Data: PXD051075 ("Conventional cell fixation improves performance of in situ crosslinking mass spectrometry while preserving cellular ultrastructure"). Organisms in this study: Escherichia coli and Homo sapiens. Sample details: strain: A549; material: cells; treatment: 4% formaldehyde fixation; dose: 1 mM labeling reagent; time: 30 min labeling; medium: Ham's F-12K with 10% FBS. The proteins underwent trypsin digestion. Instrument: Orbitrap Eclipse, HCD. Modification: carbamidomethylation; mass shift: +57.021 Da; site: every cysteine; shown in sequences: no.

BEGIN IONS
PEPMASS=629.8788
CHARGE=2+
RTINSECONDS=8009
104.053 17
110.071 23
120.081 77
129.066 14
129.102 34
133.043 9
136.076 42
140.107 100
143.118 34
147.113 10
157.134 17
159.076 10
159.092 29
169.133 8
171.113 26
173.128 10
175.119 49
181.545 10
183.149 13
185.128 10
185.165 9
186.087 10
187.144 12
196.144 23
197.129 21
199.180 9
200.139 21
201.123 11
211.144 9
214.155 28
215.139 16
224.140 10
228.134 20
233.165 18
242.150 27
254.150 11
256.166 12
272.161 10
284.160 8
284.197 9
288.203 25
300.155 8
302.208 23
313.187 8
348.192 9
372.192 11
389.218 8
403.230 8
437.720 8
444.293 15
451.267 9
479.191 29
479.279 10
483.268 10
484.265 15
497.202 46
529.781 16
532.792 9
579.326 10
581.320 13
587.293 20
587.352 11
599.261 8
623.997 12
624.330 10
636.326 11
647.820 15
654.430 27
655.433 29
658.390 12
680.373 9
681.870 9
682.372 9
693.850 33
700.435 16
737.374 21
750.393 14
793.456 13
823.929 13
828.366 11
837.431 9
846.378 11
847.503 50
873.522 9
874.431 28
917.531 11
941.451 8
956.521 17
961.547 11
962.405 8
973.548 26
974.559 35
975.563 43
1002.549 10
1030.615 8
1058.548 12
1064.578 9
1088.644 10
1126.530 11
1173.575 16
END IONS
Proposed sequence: VAIQFLK(prop)DIR (prob. 0.90)
Mods: propionylation on K7; Chemical formula: C59H99N15O15; Theoretical neutral mass: 1257.7445 Da; Intensity explained: 22%; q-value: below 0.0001; Protein: Sphingosine-1-phosphate lyase 1 (SGPL1, O95470)
Annotated peaks: 175.119 y1; 288.203 y2; 403.230 y3; 587.352 y4; 700.435 y5; 847.503 y6; 975.563 y7; 1088.644 y8; 171.113 b2; 284.197 b3; 479.279 y7-H2O++; 143.118 a2; 313.187 int. AIQ; 389.218 int. IQF; 120.081 imm(F)